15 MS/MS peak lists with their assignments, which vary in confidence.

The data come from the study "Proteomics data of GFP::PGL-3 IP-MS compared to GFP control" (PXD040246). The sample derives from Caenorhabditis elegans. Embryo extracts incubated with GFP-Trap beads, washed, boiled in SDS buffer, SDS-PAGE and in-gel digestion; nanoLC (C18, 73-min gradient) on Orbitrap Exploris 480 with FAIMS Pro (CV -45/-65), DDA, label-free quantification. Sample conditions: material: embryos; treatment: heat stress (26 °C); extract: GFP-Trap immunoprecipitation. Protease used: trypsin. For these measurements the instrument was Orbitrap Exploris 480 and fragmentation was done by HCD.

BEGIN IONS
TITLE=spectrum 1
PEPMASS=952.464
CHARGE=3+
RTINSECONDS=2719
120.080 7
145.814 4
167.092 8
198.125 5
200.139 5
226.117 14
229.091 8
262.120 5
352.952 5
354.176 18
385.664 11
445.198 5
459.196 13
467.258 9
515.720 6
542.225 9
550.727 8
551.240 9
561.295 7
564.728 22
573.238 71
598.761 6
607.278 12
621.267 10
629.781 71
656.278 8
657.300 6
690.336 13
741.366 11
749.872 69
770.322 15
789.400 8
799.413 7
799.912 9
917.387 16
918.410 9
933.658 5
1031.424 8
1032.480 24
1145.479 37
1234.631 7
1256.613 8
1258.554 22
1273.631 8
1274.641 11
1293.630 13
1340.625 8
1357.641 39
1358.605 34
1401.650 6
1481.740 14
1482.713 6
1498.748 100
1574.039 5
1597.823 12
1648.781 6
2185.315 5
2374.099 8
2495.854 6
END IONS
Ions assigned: 561.30 [y5] | 690.34 [y6] | 789.40 [y7] | 1032.48 [y9] | 1273.63 [y11] | 1498.75 [y13] | 749.87 [y13²⁺] | 1597.82 [y14] | 799.41 [y14²⁺] | 656.28 [b5] | 770.32 [b6] | 385.66 [b6²⁺] | 917.39 [b7] | 459.20 [b7²⁺] | 1031.42 [b8] | 1145.48 [b9] | 573.24 [b9²⁺] | 1258.55 [b10] | 629.78 [b10²⁺] | 1256.61 [y11-NH3] | 741.37 [y13-NH3²⁺] | 564.73 [b9-NH3²⁺] | 621.27 [b10-NH3²⁺] | 1293.63 [b11-CH4SO] | 167.09 [a1] | 226.12 [internal PQ] | 229.09 [internal NN] | 354.18 [internal PQQ] | 467.26 [internal PQQL] | 120.08 [immonium F] | 799.91 [y14²⁺+i] | 1274.64 [y11+i]
Possible identities:
1. H[+57.0215]SM[+15.9949]LNNFNNIVPQQLNEVENTAQK [60%]
2. [+57.0215]-HSM[+15.9949]LNNFNNIVPQQLNEVENTAQK [10%]
3. another sequence or form [30%]
The site of the modification is ambiguous.

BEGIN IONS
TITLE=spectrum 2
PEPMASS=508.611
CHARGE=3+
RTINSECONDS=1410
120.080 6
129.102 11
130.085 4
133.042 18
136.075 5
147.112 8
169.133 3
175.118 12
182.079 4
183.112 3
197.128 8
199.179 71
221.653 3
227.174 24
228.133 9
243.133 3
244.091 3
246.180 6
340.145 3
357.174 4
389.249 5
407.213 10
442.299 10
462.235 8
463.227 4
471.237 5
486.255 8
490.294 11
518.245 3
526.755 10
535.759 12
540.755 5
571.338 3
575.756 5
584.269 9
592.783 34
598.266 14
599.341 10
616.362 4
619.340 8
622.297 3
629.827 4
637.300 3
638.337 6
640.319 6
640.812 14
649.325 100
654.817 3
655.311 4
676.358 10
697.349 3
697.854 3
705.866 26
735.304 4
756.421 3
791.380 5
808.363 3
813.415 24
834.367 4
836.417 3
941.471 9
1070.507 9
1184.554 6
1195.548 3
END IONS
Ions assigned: 175.12 [y1] | 389.25 [y3] | 490.29 [y4] | 676.36 [y5] | 813.42 [y6] | 407.21 [y6²⁺] | 941.47 [y7] | 471.24 [y7²⁺] | 1070.51 [y8] | 535.76 [y8²⁺] | 1184.55 [y9] | 592.78 [y9²⁺] | 649.33 [y10²⁺] | 705.87 [y11²⁺] | 227.17 [b2] | 462.24 [y7-H2O²⁺] | 526.76 [y8-H2O²⁺] | 584.27 [y9-NH3²⁺] | 640.32 [y10-H2O²⁺] | 640.81 [y10-NH3²⁺] | 697.35 [y11-NH3²⁺] | 199.18 [a2] | 228.13 [internal LN] | 244.09 [internal NE] | 357.17 [internal LNE] | 697.85 [y11-NH3²⁺+i]
Possible identities:
1. IILNEQHE[+57.0215]TTIR [45%]
2. IILNEQH[+57.0215]ETTIR [30%]
3. another sequence or form [25%]
The site of the modification is ambiguous.

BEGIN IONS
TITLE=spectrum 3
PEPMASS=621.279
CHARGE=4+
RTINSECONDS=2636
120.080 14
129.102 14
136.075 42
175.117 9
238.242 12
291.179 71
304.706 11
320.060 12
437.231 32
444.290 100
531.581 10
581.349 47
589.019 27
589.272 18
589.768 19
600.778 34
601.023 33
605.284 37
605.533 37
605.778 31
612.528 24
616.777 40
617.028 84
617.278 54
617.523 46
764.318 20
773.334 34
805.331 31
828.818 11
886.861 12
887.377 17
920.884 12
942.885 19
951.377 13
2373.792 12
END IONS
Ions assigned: 175.12 [y1] | 444.29 [y4] | 581.35 [y5] | 291.18 [y5²⁺] | 437.23 [y7²⁺] | 805.33 [b13²⁺] | 886.86 [b14²⁺] | 951.38 [b15²⁺] | 616.78 [p-H2O⁴⁺] | 617.03 [p-NH3⁴⁺] | 120.08 [immonium F] | 136.08 [immonium Y] | 617.28 [p-NH3⁴⁺+i]
Possible identities:
1. EHQELLSM[+15.9949]PVEFDYEHGLVR plus a calcium ion in place of two protons (+37.947 Da), site not determined [35%]
2. another sequence or form [65%]

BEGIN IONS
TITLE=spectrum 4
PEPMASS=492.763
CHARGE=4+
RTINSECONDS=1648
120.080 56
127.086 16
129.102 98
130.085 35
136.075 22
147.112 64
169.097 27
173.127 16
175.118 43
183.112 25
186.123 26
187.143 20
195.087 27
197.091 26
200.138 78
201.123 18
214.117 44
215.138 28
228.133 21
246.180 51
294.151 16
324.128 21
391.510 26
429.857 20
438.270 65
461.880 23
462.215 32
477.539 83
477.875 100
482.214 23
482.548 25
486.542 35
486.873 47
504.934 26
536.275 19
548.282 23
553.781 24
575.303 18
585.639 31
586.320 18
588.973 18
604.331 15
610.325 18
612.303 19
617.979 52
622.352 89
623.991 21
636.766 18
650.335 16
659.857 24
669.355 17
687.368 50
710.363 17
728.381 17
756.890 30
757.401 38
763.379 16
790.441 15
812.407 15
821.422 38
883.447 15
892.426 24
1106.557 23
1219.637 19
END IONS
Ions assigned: 147.11 [y1] | 246.18 [y2] | 763.38 [y6] | 892.43 [y7] | 1106.56 [y9] | 553.78 [y9²⁺] | 1219.64 [y10] | 610.33 [y10²⁺] | 659.86 [y11²⁺] | 728.38 [y12²⁺] | 756.89 [y13²⁺] | 504.93 [y13³⁺] | 821.42 [y14²⁺] | 585.64 [y15³⁺] | 214.12 [b2] | 650.34 [b6] | 129.10 [y1-H2O] | 130.09 [y1-NH3] | 812.41 [y14-H2O²⁺] | 197.09 [b2-NH3] | 186.12 [a2] | 324.13 [internal EGH]
Possible identities:
1. VNLEGHVLTIEGHHE[+57.0215]VK [25%]
2. VNLEGHVLTIEGH[+57.0215]HEVK [25%]
3. VNLEGHVLTIEGHH[+57.0215]EVK [25%]
4. another sequence or form [25%]
The site of the modification is ambiguous.

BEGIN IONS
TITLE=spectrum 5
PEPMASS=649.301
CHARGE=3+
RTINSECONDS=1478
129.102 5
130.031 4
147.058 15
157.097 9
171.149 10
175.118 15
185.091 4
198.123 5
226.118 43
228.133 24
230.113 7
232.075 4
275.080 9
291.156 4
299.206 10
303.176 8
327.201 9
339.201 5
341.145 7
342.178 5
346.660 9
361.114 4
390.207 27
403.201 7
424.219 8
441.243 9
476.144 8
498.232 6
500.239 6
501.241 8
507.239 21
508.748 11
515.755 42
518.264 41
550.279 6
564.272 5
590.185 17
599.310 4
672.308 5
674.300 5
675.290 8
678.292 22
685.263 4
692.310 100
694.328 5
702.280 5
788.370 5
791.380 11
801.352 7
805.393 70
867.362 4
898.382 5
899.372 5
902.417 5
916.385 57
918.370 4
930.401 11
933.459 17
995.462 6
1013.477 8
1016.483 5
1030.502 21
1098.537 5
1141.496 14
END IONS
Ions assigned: 175.12 [y1] | 303.18 [y2] | 390.21 [y3] | 518.26 [y4] | 692.31 [y5] | 346.66 [y5²⁺] | 805.39 [y6] | 403.20 [y6²⁺] | 933.46 [y7] | 1030.50 [y8] | 515.76 [y8²⁺] | 157.10 [b2] | 228.13 [b3] | 327.20 [b4] | 441.24 [b5] | 672.31 [b7] | 801.35 [b8] | 916.39 [b9] | 1141.50 [b11] | 501.24 [y4-NH3] | 674.30 [y5-H2O] | 675.29 [y5-NH3] | 788.37 [y6-NH3] | 1013.48 [y8-NH3] | 507.24 [y8-NH3²⁺] | 424.22 [b5-NH3] | 129.10 [a2] | 299.21 [a4] | 198.12 [internal PQ-CO] | 226.12 [internal PQ] | 232.08 [internal C[+57.0215]A] | 275.08 [internal NC[+57.0215]] | 339.20 [internal PQL] | 341.15 [internal DPQ] | 342.18 [internal GAVN] | 361.11 [internal C[+57.0215]AE] | 476.14 [internal C[+57.0215]AED]
Possible identities:
1. VGAVNC[+57.0215]AEDPQLC[+71.0371]QSQR [90%]
Formula: C77H128N26O29S2
Share of listed intensity explained: 77%
Backbone bonds with an ion: 14 of 16
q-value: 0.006
From protein: DnaJ homolog subfamily C member 10 (dnj-27, Q9XWE1)

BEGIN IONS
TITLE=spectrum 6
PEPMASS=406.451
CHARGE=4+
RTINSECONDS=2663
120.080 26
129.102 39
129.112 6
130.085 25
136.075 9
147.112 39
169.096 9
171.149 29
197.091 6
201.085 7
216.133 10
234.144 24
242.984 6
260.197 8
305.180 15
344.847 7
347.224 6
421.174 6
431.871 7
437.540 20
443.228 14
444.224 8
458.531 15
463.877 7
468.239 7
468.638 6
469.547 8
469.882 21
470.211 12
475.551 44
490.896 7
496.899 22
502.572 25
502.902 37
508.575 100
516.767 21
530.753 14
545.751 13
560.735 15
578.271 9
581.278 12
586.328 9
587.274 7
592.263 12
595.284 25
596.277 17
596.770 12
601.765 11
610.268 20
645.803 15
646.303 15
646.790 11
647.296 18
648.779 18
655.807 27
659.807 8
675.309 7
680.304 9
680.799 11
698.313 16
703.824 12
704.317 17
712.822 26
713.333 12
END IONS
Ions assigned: 147.11 [y1] | 234.14 [y2] | 305.18 [y3] | 587.27 [y10²⁺] | 655.81 [y11²⁺] | 437.54 [y11³⁺] | 712.82 [y12²⁺] | 475.55 [y12³⁺] | 508.58 [y13³⁺] | 595.28 [b10²⁺] | 659.81 [b11²⁺] | 129.10 [y1-H2O] | 130.09 [y1-NH3] | 216.13 [y2-H2O] | 578.27 [y10-H2O²⁺] | 647.30 [y11-NH3²⁺] | 703.82 [y12-H2O²⁺] | 704.32 [y12-NH3²⁺] | 171.15 [a2] | 201.09 [internal EA] | 120.08 [immonium F]
Possible identities:
1. VVNHIAQLFEEASK with a calcium ion in place of two protons (+37.947 Da); the site is not settled [90%]
From protein: Guanyl-specific ribonuclease pgl-1 (pgl-1, Q9TZQ3)

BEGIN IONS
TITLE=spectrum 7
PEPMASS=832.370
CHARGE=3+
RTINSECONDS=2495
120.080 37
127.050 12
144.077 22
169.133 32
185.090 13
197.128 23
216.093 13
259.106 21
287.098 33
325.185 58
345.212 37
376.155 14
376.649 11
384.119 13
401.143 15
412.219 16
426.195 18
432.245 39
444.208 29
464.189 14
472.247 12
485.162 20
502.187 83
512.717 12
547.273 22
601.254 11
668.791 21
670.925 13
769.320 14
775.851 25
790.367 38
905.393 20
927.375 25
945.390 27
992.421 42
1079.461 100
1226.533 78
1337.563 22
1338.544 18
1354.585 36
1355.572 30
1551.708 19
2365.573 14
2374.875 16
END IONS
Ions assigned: 345.21 [y3] | 432.25 [y4] | 547.27 [y5] | 790.37 [y7] | 905.39 [y8] | 992.42 [y9] | 1079.46 [y10] | 1226.53 [y11] | 1354.59 [y12] | 775.85 [y14²⁺] | 287.10 [b2] | 401.14 [b3] | 502.19 [b4] | 945.39 [b9] | 1337.56 [y12-NH3] | 668.79 [y12-H2O²⁺] | 384.12 [b3-NH3] | 485.16 [b4-NH3] | 769.32 [b7-H2O] | 927.38 [b9-H2O] | 259.11 [a2] | 169.13 [internal PV-CO] | 185.09 [internal PS] | 197.13 [internal PV] | 325.19 [internal PVQ] | 412.22 [internal SPVQ] | 444.21 [internal PSTAS] | 120.08 [immonium F]
Possible identities:
1. ND[+57.0215]NTPSTASPVQFSSDGWDSPTK [65%]
2. [+57.0215]-NDNTPSTASPVQFSSDGWDSPTK [5%]
3. another sequence or form [30%]
The site of the modification is ambiguous.

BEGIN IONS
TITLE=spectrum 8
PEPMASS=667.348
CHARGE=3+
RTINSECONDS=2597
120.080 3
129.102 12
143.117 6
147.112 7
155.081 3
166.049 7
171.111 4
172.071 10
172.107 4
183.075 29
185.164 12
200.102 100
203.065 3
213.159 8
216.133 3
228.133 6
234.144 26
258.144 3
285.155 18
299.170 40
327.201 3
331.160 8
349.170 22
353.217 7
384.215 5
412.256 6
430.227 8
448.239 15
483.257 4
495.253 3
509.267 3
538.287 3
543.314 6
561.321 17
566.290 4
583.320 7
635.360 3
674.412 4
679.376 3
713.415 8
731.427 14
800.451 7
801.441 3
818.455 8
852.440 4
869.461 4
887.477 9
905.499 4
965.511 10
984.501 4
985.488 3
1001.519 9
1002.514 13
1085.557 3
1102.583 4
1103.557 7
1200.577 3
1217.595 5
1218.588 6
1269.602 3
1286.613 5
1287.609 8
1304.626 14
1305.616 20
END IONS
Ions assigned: -
Possible identities: no peptide assigned

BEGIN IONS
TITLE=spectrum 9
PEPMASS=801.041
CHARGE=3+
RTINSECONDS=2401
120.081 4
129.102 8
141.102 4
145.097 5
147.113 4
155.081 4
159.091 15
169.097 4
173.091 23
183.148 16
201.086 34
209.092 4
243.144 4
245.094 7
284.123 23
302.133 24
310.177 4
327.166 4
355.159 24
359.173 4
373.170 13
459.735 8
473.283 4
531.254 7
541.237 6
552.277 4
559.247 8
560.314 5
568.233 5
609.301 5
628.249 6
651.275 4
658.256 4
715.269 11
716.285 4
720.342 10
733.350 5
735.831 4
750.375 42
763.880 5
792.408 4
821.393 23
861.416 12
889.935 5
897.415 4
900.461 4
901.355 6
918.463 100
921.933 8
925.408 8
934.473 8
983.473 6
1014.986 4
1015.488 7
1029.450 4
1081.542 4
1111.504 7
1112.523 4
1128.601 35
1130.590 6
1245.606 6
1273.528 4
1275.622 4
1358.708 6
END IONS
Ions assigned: 147.11 [y1] | 310.18 [y2] | 552.28 [y4] | 327.17 [y5²⁺] | 750.38 [y6] | 918.46 [y8] | 459.74 [y8²⁺] | 1128.60 [y10] | 1275.62 [y11] | 763.88 [y14²⁺] | 821.39 [y15²⁺] | 921.93 [y18²⁺] | 1014.99 [y19²⁺] | 201.09 [b2] | 302.13 [b3] | 373.17 [b4] | 559.25 [b5] | 1273.53 [b13] | 129.10 [y1-H2O] | 733.35 [y6-NH3] | 900.46 [y8-H2O] | 889.94 [y18-CH4SO²⁺] | 284.12 [b3-H2O] | 355.16 [b4-H2O] | 541.24 [b5-H2O] | 173.09 [a2] | 531.25 [a5] | 141.10 [internal PA-CO] | 155.08 [internal AT[-18.0106]] | 169.10 [internal PA] | 245.09 [internal PM[+15.9949]] | 159.09 [immonium W] | 1015.49 [y19²⁺+i]
Possible identities:
1. AETAWGSGDAT[-18.0106]PM[+15.9949]PLPAPTNQYK [50%]
2. AETAWGSGD[-18.0106]ATPM[+15.9949]PLPAPTNQYK [20%]
3. AETAWGS[-18.0106]GDATPM[+15.9949]PLPAPTNQYK [15%]
4. another sequence or form [15%]
The site of the modification is ambiguous.
From protein: Guanyl-specific ribonuclease pgl-1 (pgl-1, Q9TZQ3)

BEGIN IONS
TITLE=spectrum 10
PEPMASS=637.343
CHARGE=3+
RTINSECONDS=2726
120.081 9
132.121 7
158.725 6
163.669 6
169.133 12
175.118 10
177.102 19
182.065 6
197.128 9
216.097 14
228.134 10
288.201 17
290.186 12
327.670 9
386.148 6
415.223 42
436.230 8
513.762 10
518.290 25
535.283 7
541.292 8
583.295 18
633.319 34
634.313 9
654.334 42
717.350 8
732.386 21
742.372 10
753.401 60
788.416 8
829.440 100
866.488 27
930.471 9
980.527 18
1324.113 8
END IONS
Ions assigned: 175.12 [y1] | 288.20 [y2] | 518.29 [y4] | 633.32 [y5] | 732.39 [y6] | 829.44 [y7] | 415.22 [y7²⁺] | 583.30 [b4] | 654.33 [b5] | 327.67 [b5²⁺] | 753.40 [b6] | 866.49 [b7] | 980.53 [b8] | 541.29 [b9²⁺] | 513.76 [y9-H2O²⁺] | 169.13 [internal PV-CO] | 197.13 [internal PV] | 216.10 [internal NT] | 228.13 [internal LN] | 436.23 [internal LH[+57.0215]Q] | 120.08 [immonium F]
Possible identities:
1. FLH[+57.0215]QAVLNTPVDTEIR [50%]
2. [+57.0215]-FLHQAVLNTPVDTEIR [20%]
3. another sequence or form [30%]
The site of the modification is ambiguous.

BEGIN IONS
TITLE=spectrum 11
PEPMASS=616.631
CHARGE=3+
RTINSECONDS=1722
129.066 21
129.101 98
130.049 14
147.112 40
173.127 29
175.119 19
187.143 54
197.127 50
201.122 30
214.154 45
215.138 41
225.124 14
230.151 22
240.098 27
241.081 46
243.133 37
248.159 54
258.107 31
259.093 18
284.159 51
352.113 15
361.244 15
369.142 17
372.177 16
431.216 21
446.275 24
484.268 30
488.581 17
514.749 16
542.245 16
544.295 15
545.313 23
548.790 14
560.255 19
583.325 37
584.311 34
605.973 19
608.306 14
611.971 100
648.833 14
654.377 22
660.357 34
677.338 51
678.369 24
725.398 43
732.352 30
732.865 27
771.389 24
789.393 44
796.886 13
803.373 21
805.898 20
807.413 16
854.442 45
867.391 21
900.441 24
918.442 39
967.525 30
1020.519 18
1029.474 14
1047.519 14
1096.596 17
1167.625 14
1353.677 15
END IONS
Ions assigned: -
Possible identities: not identified

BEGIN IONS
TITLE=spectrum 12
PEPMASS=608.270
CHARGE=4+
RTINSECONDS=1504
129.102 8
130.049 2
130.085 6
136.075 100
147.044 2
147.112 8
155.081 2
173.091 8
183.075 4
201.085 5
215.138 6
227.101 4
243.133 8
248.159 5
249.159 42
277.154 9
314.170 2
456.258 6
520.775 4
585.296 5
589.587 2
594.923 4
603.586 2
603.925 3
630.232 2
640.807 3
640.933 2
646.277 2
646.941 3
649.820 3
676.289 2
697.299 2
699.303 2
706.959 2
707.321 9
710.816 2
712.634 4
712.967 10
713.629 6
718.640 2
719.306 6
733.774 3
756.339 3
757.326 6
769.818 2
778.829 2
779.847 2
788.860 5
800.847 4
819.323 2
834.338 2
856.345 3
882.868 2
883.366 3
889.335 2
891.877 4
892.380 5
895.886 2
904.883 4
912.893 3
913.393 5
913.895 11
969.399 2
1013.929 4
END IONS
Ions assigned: 147.11 [y1] | 248.16 [y2] | 456.26 [y7²⁺] | 520.78 [y8²⁺] | 585.30 [y9²⁺] | 649.82 [y10²⁺] | 707.32 [y11²⁺] | 788.86 [y12²⁺] | 912.89 [y14²⁺] | 718.64 [y17³⁺] | 756.34 [y18³⁺] | 277.15 [b2] | 129.10 [y1-H2O] | 130.09 [y1-NH3] | 640.81 [y10-H2O²⁺] | 779.85 [y12-H2O²⁺] | 249.16 [a2] | 173.09 [internal EA-CO] | 183.08 [internal EA-H2O] | 201.09 [internal EA] | 215.14 [internal IT] | 227.10 [internal EP] | 243.13 [internal LE] | 314.17 [internal LEA] | 136.08 [immonium Y] | 913.39 [y14²⁺+i]
Possible identities:
1. YLEAEPEYDEEEHREQITK with a sodium ion in place of a proton (+21.982 Da); the site is not settled [90%]
From protein: Vitellogenin-6 (vit-6, P18948)

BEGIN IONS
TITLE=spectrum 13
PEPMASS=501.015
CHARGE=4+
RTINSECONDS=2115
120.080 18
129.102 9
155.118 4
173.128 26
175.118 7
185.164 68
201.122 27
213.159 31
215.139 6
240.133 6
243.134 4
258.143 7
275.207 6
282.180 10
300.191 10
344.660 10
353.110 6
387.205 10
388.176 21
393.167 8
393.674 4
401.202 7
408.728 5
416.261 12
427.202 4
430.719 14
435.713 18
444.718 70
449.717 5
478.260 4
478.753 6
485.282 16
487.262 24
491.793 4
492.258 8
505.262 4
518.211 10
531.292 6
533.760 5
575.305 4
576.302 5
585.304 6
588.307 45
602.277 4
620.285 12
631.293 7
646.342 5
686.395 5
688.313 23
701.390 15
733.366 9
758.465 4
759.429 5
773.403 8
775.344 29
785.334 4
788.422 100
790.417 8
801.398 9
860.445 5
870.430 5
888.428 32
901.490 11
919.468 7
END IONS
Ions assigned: -
Possible identities: none found

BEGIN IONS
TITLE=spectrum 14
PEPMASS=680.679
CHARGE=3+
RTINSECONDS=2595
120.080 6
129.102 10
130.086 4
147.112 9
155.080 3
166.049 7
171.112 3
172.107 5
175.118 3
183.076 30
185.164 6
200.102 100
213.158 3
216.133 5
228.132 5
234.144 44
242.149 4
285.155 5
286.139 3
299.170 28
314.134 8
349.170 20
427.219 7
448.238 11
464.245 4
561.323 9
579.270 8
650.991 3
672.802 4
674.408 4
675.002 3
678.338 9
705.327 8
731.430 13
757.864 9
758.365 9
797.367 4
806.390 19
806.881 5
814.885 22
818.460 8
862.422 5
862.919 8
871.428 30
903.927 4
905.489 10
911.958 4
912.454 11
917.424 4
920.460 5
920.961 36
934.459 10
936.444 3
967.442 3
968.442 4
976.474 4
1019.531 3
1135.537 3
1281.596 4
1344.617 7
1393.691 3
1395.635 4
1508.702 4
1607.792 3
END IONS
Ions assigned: 147.11 [y1] | 234.14 [y2] | 349.17 [y3] | 448.24 [y4] | 561.32 [y5] | 674.41 [y6] | 731.43 [y7] | 818.46 [y8] | 905.49 [y9] | 1019.53 [y10] | 1344.62 [y13] | 757.86 [y15²⁺] | 814.89 [y16²⁺] | 871.43 [y17²⁺] | 920.96 [y18²⁺] | 200.10 [b2] | 299.17 [b3] | 1135.54 [b11] | 129.10 [y1-H2O] | 130.09 [y1-NH3] | 216.13 [y2-H2O] | 862.42 [y17-H2O²⁺] | 862.92 [y17-NH3²⁺] | 911.96 [y18-H2O²⁺] | 912.45 [y18-NH3²⁺] | 976.47 [y19-NH3²⁺] | 183.08 [b2-NH3] | 172.11 [a2] | 675.00 [p-NH3³⁺] | 171.11 [internal GL] | 185.16 [internal VL-CO] | 213.16 [internal VL] | 228.13 [internal QV] | 285.16 [internal LNG] | 758.37 [y15²⁺+i]
Possible identities:
1. AQVLNGLSDTNSSGLLVDSK plus a sodium ion in place of a proton (+21.982 Da), site not determined [90%]
From protein: Guanyl-specific ribonuclease pgl-1 (pgl-1, Q9TZQ3)

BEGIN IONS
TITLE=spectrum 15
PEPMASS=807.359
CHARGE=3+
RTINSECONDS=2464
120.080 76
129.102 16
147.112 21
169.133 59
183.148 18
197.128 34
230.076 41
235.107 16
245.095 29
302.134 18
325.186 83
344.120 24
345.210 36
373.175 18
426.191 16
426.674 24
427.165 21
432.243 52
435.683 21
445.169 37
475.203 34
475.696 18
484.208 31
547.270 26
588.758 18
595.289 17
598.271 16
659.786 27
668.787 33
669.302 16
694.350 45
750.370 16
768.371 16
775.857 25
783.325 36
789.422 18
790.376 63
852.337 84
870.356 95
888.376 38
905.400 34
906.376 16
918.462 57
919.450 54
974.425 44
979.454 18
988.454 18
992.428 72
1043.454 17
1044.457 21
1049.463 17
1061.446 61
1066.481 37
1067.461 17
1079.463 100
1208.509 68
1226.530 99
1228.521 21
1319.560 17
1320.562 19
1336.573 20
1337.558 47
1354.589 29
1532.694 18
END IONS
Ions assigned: 147.11 [y1] | 345.21 [y3] | 432.24 [y4] | 547.27 [y5] | 790.38 [y7] | 905.40 [y8] | 992.43 [y9] | 1079.46 [y10] | 1226.53 [y11] | 1354.59 [y12] | 775.86 [y14²⁺] | 988.45 [y19²⁺] | 230.08 [b2] | 344.12 [b3] | 445.17 [b4] | 783.33 [b8] | 870.36 [b9] | 1066.48 [b11] | 129.10 [y1-H2O] | 888.38 [y8-NH3] | 974.43 [y9-H2O] | 1061.45 [y10-H2O] | 1208.51 [y11-H2O] | 1336.57 [y12-H2O] | 1337.56 [y12-NH3] | 668.79 [y12-H2O²⁺] | 1532.69 [y14-H2O] | 979.45 [y19-H2O²⁺] | 852.34 [b9-H2O] | 1049.46 [b11-NH3] | 169.13 [internal PV-CO] | 197.13 [internal PV] | 235.11 [internal FS] | 325.19 [internal PVQ] | 120.08 [immonium F]
Possible identities:
1. NDNTPST[-18.0106]ASPVQFSSDGWDSPTK [40%]
2. NDNTPS[-18.0106]TASPVQFSSDGWDSPTK [25%]
3. NDNTPSTAS[-18.0106]PVQFSSDGWDSPTK [20%]
The site of the modification is ambiguous.
From protein: Guanyl-specific ribonuclease pgl-3 (pgl-3, G5EBV6)